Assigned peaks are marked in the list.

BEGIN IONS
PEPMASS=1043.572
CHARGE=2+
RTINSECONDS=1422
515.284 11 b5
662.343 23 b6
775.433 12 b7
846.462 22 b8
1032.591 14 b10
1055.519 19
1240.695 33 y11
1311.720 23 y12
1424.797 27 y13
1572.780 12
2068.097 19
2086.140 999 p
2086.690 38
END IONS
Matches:
1. ASLDKFLASVSTVLTSKYR - 0.45
2. ASLDKFIASVSTVLTSKYR - 0.45
Precursor neutral mass: 2085.129 Da

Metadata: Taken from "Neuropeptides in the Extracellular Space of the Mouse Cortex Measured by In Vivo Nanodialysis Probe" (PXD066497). Sample species: Mus musculus. Dialysate: collected in capillaries, C18 ZipTip cleanup. Tissue: three-step extraction (water, acidified acetone, 0.25% formic acid). nanoElute C18 column (75 µm x 150 mm), 0.1% formic acid/acetonitrile gradient, timsTOF Pro, DDA-PASEF or PRM-PASEF. Digestion protocol: none (no protease). The instrument was timsTOF Pro.